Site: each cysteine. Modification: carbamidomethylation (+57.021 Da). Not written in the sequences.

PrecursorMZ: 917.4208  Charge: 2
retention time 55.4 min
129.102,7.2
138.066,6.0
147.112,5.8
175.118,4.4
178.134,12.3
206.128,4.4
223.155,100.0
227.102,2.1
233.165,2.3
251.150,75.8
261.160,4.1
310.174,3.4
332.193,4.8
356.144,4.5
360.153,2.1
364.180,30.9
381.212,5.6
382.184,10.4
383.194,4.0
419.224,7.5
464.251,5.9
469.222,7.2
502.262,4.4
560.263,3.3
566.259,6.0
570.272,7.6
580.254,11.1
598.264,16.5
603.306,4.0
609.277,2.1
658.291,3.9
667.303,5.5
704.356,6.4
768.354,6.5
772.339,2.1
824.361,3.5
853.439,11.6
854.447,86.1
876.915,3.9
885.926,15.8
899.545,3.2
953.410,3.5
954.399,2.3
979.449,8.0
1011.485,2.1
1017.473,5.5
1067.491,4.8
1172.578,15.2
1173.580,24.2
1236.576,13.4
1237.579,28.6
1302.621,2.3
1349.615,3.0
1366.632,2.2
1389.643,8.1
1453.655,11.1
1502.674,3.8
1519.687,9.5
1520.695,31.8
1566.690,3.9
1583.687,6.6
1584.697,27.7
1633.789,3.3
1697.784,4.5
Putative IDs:
  HIMSEPEEITTM[Oxidation]SGQK, 99%
Elemental formula: C75H124N20O29S2
Calculated mass: 1832.8285 Da
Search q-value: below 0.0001
Protein match: Cleavage and polyadenylation specificity factor subunit 3 (Cpsf3, Q9QXK7)
Location: 366-381
Species: Mus musculus
Observed mass: 1832.827 Da
Residues whose order the peaks leave open: H1-I2, M3-S4, P6-E7, G14-Q15
Fragment annotation:
y1: 147.112
y3: 332.193
y4: 419.224
y5: 566.259
y6: 667.303
y7: 768.354
y11: 1236.576
y14: 1583.687
b2: 251.150
b4: 469.222
b5: 598.264
b7: 824.361
b8: 953.410
y1-H2O: 129.102
y5-CH4SO: 502.262
y6-CH4SO: 603.306
y7-CH4SO: 704.356
y11-CH4SO: 1172.578
y14-CH4SO: 1519.687
b3-H2O: 364.180
b5-H2O: 580.254
a2: 223.155
a5: 570.272
internal EP: 227.102
internal EPE: 356.144

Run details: Species sampled: Mus musculus. Recorded for this sample: strain: Pkd1 flox/flox; Pax8rtTA; TetOCre; material: primary kidney cell culture; extract: anti-Anks3 immunoprecipitate, 75 kDa gel band. Proteins were proteolysed with trypsin. Run on Q Exactive Plus.